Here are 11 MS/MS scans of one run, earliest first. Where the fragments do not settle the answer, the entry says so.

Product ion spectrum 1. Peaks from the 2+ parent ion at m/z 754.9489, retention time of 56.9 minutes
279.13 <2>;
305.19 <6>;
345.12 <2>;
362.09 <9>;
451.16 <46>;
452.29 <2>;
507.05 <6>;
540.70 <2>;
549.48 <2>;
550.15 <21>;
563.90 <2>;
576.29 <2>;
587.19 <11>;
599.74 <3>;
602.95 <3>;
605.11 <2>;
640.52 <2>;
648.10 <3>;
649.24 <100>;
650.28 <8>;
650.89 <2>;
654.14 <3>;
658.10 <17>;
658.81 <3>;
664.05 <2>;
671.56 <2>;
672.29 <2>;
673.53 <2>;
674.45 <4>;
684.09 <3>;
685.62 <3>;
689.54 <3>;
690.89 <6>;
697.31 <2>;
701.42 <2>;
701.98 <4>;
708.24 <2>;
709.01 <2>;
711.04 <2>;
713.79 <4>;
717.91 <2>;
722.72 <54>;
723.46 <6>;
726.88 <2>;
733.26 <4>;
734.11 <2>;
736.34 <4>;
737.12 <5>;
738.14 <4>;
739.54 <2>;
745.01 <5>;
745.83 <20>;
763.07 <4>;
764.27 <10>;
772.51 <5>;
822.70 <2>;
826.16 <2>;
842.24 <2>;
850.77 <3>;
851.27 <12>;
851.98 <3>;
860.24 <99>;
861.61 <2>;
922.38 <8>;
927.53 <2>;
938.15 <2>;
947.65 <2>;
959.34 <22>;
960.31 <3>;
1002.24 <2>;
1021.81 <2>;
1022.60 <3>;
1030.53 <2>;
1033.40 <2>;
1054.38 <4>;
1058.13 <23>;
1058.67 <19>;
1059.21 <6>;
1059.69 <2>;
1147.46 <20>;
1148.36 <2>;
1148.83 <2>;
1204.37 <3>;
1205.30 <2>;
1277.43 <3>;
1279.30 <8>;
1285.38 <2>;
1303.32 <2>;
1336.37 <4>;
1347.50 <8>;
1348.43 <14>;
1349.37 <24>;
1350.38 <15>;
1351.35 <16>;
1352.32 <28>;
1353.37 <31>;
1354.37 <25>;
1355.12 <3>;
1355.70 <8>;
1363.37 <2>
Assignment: (tmtpro)-GPQASN(deam)VVK(tmtpro) - 99%
Annotation: 451.16 y1 +K(tmtpro); 550.15 y2 +V; 649.24 y3 +V; 764.27 y4 +N(deam); 851.27 y5 +S; 922.38 y6 +A; 1147.46 y8 +PQ; 362.09 b1 +(tmtpro)-G; 587.19 b3 +PQ; 658.10 b4 +A; 860.24 b6 +SN(deam); 959.34 b7 +V; 842.24 b6-H2O; 745.83 p-H2O 2+; 452.29 y1 isotope; 650.28 y3 isotope; 960.31 b7 isotope; 1148.36 y8 isotope

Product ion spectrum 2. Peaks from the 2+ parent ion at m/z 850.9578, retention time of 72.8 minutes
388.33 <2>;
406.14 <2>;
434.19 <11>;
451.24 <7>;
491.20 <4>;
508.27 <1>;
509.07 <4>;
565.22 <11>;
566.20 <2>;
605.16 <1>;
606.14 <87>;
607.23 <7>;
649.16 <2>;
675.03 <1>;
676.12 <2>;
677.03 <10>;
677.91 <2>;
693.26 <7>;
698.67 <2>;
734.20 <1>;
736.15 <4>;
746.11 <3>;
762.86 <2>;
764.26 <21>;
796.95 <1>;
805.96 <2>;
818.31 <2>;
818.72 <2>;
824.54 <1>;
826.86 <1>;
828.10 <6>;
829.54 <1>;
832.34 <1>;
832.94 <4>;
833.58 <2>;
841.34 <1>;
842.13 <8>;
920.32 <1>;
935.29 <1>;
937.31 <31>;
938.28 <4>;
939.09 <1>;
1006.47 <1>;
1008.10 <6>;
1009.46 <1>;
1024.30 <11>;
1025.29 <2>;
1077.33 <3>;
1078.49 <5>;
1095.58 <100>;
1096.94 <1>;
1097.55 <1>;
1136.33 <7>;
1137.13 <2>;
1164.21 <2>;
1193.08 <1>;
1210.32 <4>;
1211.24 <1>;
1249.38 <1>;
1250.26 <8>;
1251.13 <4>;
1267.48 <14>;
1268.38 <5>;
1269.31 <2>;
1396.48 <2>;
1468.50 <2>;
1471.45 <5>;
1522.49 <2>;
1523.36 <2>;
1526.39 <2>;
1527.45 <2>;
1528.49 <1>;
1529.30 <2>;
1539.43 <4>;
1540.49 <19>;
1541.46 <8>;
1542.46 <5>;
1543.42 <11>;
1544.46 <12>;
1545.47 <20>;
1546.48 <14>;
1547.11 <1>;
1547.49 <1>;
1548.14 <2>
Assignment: (tmtpro)-EGN(deam)ASPFQNK(tmtpro) - 99%
Annotation: 451.24 y1 +K(tmtpro); 565.22 y2 +N; 693.26 y3 +Q; 937.31 y5 +PF; 1024.30 y6 +S; 1095.58 y7 +A; 1210.32 y8 +N(deam); 1267.48 y9 +G; 434.19 b1 +(tmtpro)-E; 491.20 b2 +G; 606.14 b3 +N(deam); 677.03 b4 +A; 764.26 b5 +S; 1136.33 b8 +PFQ; 1250.26 b9 +N; 1077.33 y7-H2O; 1078.49 y7-NH3; 746.11 b5-H2O; 736.15 a5; 566.20 y2 isotope; 607.23 b3 isotope; 677.91 b4 isotope; 938.28 y5 isotope; 1025.29 y6 isotope; 1137.13 b8 isotope; 1211.24 y8 isotope; 1251.13 b9 isotope; 1268.38 y9 isotope

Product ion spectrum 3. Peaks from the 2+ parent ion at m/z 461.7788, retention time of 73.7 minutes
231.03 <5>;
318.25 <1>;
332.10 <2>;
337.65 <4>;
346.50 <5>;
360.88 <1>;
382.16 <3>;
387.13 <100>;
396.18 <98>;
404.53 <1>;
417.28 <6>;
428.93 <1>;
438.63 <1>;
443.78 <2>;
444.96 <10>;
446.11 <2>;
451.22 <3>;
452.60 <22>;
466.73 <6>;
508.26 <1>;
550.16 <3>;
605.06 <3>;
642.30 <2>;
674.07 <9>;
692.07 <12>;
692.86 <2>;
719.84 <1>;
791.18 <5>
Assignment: (tmtpro)-TAGASVL - 75%; none of these - 25%
Annotation: 231.03 y2 +VL; 605.06 b4; 692.07 b5 +S; 791.18 b6 +V; 674.07 b5-H2O; 452.60 p-H2O 2+

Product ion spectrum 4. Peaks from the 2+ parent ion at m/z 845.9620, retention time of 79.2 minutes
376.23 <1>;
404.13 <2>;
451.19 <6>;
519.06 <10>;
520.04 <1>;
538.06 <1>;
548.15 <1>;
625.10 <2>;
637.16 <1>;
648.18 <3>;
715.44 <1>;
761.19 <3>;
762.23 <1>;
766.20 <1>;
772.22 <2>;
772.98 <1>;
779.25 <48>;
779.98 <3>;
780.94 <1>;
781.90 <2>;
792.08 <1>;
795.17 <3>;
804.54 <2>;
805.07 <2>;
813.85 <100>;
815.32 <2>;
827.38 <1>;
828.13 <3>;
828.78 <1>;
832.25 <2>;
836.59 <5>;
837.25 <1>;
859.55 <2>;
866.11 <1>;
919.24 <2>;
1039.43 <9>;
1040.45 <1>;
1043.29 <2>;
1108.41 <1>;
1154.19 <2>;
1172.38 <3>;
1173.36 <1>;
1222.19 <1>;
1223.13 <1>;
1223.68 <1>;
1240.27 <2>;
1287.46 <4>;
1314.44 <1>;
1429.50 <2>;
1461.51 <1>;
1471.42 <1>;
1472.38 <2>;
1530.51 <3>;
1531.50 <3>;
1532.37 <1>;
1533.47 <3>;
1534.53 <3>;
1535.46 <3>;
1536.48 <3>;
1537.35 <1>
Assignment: (tmtpro)-VDELASM(ox)SSK(tmtpro) - 90%
Annotation: 451.19 y1 +K(tmtpro); 1172.38 y8; 1287.46 y9 +D; 519.06 b2 +(tmtpro)-VD; 648.18 b3 +E; 761.19 b4 +L; 919.24 b6 +AS; 520.04 b2 isotope; 762.23 b4 isotope; 1173.36 y8 isotope

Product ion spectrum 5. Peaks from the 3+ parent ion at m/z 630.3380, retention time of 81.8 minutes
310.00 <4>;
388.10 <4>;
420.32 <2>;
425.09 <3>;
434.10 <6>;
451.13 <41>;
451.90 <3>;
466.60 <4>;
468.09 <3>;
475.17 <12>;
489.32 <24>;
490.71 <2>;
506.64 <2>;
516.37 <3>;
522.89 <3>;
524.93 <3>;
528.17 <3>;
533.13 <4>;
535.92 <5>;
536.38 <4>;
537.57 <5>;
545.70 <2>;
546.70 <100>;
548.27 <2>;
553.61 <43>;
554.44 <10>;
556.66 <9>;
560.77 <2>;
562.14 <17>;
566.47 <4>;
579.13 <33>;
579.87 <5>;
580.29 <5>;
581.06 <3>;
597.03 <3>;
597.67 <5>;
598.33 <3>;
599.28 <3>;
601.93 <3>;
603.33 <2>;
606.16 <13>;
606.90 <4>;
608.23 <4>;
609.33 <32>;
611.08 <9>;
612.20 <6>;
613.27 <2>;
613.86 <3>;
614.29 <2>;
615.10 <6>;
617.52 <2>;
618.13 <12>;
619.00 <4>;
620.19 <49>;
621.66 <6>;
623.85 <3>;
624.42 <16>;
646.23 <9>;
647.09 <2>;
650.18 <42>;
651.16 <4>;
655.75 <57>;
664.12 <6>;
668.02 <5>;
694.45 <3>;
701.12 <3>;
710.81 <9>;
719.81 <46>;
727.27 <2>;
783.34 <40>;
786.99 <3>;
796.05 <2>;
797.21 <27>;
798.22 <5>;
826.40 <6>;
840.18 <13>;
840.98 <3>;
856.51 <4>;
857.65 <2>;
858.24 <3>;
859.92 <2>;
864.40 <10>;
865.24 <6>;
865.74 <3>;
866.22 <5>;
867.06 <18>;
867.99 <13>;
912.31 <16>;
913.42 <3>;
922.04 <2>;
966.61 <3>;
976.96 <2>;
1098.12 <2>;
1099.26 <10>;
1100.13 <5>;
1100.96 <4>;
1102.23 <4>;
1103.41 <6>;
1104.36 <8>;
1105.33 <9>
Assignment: (tmtpro)-YTVDGHDFAQK(tmtpro) - 99%
Annotation: 451.13 y1 +K(tmtpro); 579.13 y2 +Q; 650.18 y3 +A; 797.21 y4 +F; 912.31 y5 +D; 553.61 y7 2+ +GH; 468.09 b1 +(tmtpro)-Y; 783.34 b4 +TVD; 840.18 b5 +G; 489.32 b6 2+ +H; 546.70 b7 2+ +D; 620.19 b8 2+ +F; 655.75 b9 2+ +A; 719.81 b10 2+ +Q; 562.14 y2-NH3; 710.81 b10-H2O 2+; 611.08 y8 2+ or b8-H2O 2+; 624.42 p-H2O 3+; 651.16 y3 isotope; 798.22 y4 isotope; 913.42 y5 isotope

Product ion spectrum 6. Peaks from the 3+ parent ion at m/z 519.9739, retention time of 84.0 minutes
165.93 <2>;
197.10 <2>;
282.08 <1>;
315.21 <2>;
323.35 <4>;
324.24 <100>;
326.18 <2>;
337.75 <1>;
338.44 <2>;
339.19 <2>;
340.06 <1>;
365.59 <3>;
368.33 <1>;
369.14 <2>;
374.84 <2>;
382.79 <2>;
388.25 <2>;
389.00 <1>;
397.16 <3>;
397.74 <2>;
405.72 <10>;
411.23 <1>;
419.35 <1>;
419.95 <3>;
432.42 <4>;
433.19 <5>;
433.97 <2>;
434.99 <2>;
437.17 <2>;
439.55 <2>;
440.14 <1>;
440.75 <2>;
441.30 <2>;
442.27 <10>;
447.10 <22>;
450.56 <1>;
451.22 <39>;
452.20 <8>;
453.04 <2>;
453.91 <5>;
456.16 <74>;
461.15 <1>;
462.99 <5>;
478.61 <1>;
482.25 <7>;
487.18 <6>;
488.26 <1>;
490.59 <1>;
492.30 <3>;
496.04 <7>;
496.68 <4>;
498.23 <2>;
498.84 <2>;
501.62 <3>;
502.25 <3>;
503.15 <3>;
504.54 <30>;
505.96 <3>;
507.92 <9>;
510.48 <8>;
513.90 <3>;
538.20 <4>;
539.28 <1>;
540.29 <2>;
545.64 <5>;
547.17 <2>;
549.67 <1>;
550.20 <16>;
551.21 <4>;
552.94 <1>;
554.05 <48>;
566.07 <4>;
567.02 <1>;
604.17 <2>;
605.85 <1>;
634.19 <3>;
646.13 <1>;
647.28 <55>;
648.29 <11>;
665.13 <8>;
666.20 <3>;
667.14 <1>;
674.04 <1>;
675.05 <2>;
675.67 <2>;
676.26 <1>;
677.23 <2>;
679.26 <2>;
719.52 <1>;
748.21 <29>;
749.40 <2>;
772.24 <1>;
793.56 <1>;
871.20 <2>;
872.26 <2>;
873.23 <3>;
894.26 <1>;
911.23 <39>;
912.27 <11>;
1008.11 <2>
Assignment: (tmtpro)-EISNYPVK(tmtpro) - 99%
Annotation: 451.22 y1 +K(tmtpro); 550.20 y2 +V; 647.28 y3 +P; 324.24 y3 2+; 405.72 y4 2+ +Y; 634.19 b3 +(tmtpro)-EIS; 748.21 b4 +N; 911.23 b5 +Y; 456.16 b5 2+; 504.54 b6 2+ +P; 554.05 b7 2+ +V; 433.19 y1-H2O; 447.10 b5-H2O 2+; 452.20 y1 isotope; 551.21 y2 isotope; 648.29 y3 isotope; 749.40 b4 isotope; 912.27 b5 isotope

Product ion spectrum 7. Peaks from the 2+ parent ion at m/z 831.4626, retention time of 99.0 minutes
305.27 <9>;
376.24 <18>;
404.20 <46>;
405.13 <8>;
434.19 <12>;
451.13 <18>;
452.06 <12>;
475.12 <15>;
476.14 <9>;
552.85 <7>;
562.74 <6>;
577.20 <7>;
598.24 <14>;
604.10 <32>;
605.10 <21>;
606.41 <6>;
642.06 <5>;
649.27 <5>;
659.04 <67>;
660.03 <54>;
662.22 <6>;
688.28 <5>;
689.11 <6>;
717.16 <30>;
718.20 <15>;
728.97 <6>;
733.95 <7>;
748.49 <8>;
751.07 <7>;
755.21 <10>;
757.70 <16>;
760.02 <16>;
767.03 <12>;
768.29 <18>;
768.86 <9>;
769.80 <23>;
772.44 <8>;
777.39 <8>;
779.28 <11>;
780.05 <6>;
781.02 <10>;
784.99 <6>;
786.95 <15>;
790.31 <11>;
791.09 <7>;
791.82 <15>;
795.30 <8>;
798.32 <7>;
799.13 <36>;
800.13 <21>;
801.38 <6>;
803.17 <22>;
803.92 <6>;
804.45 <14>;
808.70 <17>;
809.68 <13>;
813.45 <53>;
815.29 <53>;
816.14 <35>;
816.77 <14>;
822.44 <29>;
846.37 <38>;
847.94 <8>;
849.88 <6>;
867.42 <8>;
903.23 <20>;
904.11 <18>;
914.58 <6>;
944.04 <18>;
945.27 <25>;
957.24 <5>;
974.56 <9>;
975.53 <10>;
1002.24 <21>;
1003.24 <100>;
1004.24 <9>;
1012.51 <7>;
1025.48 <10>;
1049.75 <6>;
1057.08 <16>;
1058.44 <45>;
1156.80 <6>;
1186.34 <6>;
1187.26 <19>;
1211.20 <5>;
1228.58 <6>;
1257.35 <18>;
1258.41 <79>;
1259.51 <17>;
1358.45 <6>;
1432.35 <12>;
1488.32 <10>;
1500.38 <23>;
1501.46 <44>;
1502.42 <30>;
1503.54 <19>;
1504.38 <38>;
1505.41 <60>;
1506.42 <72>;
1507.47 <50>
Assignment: (tmtpro)-VAELEGVPGASATR isolated at M+1 - 99%
Annotation: 434.19 y4; 659.04 y7 +PGA; 815.29 y9 +GV; 1186.34 y12 +ELE; 1257.35 y13 +A; 404.20 b1 +(tmtpro)-V; 475.12 b2 +A; 604.10 b3 +E; 717.16 b4 +L; 846.37 b5 +E; 903.23 b6 +G; 1002.24 b7 +V; 642.06 y7-NH3; 798.32 y9-NH3; 376.24 a1; 405.13 b1 isotope; 718.20 b4 isotope; 816.14 y9 isotope

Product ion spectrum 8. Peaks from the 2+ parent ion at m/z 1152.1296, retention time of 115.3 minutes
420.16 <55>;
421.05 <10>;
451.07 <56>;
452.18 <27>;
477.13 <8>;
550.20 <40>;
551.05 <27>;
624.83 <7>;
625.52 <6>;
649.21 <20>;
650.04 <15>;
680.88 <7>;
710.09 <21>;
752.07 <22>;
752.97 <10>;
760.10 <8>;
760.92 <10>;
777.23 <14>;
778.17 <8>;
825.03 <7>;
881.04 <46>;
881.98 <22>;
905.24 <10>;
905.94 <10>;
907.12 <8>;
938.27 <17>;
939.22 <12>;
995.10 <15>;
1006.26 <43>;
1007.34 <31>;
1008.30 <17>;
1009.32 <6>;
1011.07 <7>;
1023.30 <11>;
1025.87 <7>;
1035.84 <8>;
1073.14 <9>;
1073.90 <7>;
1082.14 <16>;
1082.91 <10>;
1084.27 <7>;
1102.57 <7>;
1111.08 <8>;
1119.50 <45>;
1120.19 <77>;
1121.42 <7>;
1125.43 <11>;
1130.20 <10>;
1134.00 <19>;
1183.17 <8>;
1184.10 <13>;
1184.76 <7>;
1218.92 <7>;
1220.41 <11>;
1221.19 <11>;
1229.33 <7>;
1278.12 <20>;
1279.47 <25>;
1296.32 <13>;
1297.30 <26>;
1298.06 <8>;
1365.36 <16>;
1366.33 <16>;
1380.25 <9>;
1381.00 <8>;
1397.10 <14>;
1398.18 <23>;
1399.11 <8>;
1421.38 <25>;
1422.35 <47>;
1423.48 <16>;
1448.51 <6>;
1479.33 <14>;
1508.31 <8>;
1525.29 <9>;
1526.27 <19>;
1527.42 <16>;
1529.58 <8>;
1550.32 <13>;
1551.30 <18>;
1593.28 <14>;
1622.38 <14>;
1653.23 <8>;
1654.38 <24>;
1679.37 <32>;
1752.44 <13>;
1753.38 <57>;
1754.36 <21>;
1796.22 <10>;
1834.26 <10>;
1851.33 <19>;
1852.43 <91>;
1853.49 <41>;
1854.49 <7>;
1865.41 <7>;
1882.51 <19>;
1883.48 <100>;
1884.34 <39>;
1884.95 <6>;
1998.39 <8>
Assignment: (tmtpro)-DGFGAEGGSTITQQVVK(tmtpro) isolated at M+1 - 99%
Annotation: 451.07 y1 +K(tmtpro); 550.20 y2 +V; 649.21 y3 +V; 777.23 y4 +Q; 905.24 y5 +Q; 1006.26 y6 +T; 1119.50 y7 +I; 1220.41 y8 +T; 420.16 b1 +(tmtpro)-D; 477.13 b2 +G; 752.07 b5 +FGA; 881.04 b6 +E; 938.27 b7 +G; 1082.14 b9 +GS; 1183.17 b10 +T; 1296.32 b11 +I; 1102.57 y7-NH3; 421.05 b1 isotope; 752.97 b5 isotope; 778.17 y4 isotope; 881.98 b6 isotope; 939.22 b7 isotope; 1007.34 y6 isotope

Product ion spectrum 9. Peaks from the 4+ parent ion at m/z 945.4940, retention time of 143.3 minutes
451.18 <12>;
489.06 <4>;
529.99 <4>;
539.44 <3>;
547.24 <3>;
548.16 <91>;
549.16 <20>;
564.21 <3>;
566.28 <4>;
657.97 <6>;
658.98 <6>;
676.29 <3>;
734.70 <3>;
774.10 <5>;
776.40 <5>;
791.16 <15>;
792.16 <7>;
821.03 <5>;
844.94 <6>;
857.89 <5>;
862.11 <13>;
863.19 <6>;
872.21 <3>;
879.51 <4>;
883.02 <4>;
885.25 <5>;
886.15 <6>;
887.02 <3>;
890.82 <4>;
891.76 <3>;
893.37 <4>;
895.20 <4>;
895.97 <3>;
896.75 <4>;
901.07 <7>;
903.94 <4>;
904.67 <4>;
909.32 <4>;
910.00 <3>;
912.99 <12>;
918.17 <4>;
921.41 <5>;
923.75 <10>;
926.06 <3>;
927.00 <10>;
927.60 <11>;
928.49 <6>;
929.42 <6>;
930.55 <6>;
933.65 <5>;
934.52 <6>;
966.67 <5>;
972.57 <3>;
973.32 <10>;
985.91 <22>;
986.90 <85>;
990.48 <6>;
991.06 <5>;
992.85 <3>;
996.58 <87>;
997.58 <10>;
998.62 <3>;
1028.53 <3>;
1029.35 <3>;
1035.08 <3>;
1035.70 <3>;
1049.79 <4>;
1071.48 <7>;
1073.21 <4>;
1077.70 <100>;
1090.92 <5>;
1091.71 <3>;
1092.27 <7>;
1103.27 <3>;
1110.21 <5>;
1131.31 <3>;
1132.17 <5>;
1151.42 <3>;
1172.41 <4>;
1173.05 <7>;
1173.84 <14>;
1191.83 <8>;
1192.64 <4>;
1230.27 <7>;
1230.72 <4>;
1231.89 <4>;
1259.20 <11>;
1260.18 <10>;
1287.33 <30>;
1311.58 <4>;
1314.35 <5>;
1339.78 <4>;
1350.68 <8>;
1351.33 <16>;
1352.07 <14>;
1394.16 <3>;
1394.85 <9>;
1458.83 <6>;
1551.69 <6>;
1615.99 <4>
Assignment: (tmtpro)-LQEQSLQSEPHQYVPLYDIQSQADQPK(tmtpro) isolated at M+1 - 99%
Annotation: 451.18 y1 +K(tmtpro); 548.16 y2 +P; 676.29 y3 +Q; 862.11 y5 +AD; 990.48 y6 +Q; 1077.70 y7 +S; 903.94 y13 2+; 1131.31 b7; 986.90 b14 2+; 1173.05 b17 2+ +PLY; 1287.33 b19 2+ +DI; 1351.33 b20 2+ +Q; 1394.85 b21 2+ +S; 973.32 y6-NH3; 791.16 y4 or b11 2+; 549.16 y2 isotope; 863.19 y5 isotope

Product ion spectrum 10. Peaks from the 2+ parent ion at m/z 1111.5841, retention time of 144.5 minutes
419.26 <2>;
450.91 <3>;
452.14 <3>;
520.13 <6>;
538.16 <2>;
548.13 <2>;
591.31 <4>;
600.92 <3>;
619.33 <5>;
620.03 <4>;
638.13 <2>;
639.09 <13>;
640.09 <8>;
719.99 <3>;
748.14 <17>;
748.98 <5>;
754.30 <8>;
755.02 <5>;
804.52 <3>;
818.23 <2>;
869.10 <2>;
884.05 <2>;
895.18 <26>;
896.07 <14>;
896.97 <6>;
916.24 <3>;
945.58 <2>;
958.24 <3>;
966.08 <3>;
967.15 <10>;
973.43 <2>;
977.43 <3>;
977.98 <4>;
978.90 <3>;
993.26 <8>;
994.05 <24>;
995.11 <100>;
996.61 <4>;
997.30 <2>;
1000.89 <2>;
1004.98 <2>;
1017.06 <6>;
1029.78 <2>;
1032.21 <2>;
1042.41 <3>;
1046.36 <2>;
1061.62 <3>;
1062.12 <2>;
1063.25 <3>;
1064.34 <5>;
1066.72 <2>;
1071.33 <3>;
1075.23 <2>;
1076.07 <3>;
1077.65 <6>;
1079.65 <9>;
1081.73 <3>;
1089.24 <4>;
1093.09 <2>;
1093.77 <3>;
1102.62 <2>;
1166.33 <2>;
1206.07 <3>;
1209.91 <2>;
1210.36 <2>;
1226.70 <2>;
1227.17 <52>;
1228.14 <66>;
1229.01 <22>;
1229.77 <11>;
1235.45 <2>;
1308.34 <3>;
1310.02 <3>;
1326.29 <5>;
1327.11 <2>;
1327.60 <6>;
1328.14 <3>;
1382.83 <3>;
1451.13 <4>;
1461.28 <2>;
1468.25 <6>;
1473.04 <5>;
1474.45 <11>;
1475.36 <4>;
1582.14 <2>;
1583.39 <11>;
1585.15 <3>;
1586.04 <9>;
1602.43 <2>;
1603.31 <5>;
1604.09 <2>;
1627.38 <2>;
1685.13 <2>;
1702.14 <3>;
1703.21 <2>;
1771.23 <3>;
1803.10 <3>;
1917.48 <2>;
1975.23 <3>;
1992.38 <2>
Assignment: (tmtpro)-NTVEFVPNFDDTSK(tmtpro) isolated at M+1 - 98%
Annotation: 450.91 y1 +K(tmtpro); 538.16 y2 +S; 639.09 y3 +T; 754.30 y4 +D; 869.10 y5 +D; 1227.17 y8 +PNF; 1326.29 y9 +V; 1602.43 y11 +EF; 748.14 b4; 895.18 b5 +F; 994.05 b6 +V; 1210.36 y8-NH3; 1308.34 y9-H2O; 977.43 b6-NH3; 748.98 b4 isotope; 896.07 b5 isotope; 1327.11 y9 isotope

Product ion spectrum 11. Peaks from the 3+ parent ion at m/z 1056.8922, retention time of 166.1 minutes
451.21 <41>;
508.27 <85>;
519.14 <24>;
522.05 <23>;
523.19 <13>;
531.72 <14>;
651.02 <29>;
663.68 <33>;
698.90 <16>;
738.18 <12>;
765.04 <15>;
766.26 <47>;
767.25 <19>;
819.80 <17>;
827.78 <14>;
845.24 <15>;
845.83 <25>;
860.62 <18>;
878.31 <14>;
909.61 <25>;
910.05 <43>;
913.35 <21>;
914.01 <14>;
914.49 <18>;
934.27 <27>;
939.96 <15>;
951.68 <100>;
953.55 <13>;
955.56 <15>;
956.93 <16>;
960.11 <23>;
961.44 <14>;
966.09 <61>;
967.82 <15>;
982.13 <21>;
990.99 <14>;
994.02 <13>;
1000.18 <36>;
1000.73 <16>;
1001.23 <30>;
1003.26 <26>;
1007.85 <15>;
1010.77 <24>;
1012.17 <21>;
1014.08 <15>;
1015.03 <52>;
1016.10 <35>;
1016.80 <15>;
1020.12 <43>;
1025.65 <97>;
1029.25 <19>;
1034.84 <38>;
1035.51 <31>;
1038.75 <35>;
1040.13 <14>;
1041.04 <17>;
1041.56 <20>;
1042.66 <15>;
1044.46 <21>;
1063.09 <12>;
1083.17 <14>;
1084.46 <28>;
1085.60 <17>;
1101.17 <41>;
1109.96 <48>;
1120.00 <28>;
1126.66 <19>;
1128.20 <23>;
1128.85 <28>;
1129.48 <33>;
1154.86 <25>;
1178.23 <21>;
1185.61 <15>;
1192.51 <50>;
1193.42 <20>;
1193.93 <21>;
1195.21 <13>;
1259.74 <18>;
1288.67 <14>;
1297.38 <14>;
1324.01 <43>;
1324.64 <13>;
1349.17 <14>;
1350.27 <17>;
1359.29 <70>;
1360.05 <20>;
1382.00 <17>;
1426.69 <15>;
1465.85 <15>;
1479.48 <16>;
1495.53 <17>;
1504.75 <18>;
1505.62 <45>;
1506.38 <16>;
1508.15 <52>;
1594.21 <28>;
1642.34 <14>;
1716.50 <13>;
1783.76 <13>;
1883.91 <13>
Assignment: (tmtpro)-K(tmtpro)YDIPTAEYETFTSFDEAK(tmtpro) isolated at M+1 - 99%
Annotation: 451.21 y1 +K(tmtpro); 522.05 y2 +A; 651.02 y3 +E; 766.26 y4 +D; 913.35 y5 +F; 1000.18 y6 +S; 1101.17 y7 +T; 1020.12 y15 2+; 508.27 b3 2+ +(tmtpro)-K(tmtpro)YD; 663.68 b6 2+ +IPT; 845.24 b9 2+ +AEY; 910.05 b10 2+ +E; 1084.46 b13 2+ +TFT; 1324.01 b17 2+; 1359.29 b18 2+ +A; 1192.51 b15-H2O 2+; 767.25 y4 isotope

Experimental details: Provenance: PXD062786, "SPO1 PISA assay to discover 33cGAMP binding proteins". Derived from Bacillus phage SPO1. Experimental condition: material: phage-infected cell lysate; extract: soluble protein after heat treatment (PISA); multiplexed conditions: buffer control, 3′3′-cGAMP 200 µM, 3′3′-cGG 200 µM; heat gradient 48–58 °C. Proteolysis was carried out with trypsin. MS/MS on Orbitrap Eclipse, fragmentation by CID. Low-resolution MS/MS; allow 0.5 m/z on fragment masses.